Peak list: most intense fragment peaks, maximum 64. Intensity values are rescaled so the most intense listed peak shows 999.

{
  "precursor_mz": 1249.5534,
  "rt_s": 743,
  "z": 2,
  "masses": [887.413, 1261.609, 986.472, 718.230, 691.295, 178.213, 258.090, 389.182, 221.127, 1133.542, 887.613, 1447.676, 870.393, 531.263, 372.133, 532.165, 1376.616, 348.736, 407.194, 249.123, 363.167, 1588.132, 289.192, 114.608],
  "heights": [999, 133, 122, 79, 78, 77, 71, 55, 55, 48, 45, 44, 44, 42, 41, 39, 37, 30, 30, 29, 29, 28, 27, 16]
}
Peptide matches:
  TFTGLPC(cam)NC(cam)ADQFVPVC(cam)GQNGR - fairly confident, 90%
Theoretical neutral mass: 2497.0937 Da | Bond coverage: 10 of 21 | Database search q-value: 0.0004 | Observed mass: 2497.092 Da | Order not fixed by the main ion series: T1-F2, T3-G4, L5-C9, P15-V16, G18-R22
Matched peaks: 221.13 -> a2 | 249.12 -> b2 | 258.09 -> int. PC(cam) | 372.13 -> int. PC(cam)N | 389.18 -> b4-18 | 407.19 -> b4 | 531.26 -> y5 | 532.17 -> int. PC(cam)NC(cam) | 691.30 -> y6 | 718.23 -> int. PC(cam)NC(cam)AD | 870.39 -> y8-17 | 887.41 -> y8 | 986.47 -> y9 | 1133.54 -> y10 | 1261.61 -> y11 | 1376.62 -> y12 | 1447.68 -> y13

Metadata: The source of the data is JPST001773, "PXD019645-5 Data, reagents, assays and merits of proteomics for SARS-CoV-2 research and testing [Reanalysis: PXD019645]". enzyme=trypsin. Instrument | Orbitrap Fusion Lumos.